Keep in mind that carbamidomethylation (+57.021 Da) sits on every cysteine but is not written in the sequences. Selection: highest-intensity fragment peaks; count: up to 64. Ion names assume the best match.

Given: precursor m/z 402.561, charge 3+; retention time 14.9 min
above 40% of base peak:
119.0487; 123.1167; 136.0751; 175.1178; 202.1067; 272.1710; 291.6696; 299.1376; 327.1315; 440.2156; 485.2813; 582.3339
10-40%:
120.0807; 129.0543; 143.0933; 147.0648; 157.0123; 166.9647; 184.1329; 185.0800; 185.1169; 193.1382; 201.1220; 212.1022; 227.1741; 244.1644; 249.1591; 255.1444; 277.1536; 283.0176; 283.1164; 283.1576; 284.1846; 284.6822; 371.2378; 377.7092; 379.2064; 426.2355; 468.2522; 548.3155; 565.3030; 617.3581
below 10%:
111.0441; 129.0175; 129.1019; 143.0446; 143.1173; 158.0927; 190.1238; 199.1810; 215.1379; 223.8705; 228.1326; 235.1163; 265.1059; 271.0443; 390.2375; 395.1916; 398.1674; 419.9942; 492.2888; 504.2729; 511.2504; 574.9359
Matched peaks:
* 175.12 = y1
* 272.17 = y2
* 371.24 = y3
* 485.28 = y4
* 582.33 = y5
* 291.67 = y5^2
* 327.13 = b2
* 440.22 = b3
* 158.09 = y1-NH3
* 255.14 = y2-NH3
* 468.25 = y4-NH3
* 565.30 = y5-NH3
* 283.16 = y5-NH3^2
* 299.14 = a2
* 199.18 = internal LL-CO
* 212.10 = internal PN
* 227.17 = internal LL
* 249.16 = internal YL-CO
* 277.15 = internal YL
* 390.24 = internal YLL
* 136.08 = Y immonium
ID: YYLLAPNVPR (confident)
Mods: none
Molecular formula: C58H88N14O14
Calculated monoisotopic mass: 1204.6604 Da
Intensity explained: 55%
Backbone bonds with an ion: 7 of 9
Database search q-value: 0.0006
Protein: Myosin-2 heavy chain (mhcA, P08799)
Location: 705-714
Order taken from the database: L4-A5

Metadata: The study covers Dictyostelium discoideum and Salmonella enterica subsp. enterica serovar Typhimurium str. 14028S. The sample: fraction: gel slice 2. Proteolytic enzyme: trypsin. Data were collected with HCD fragmentation on Q Exactive.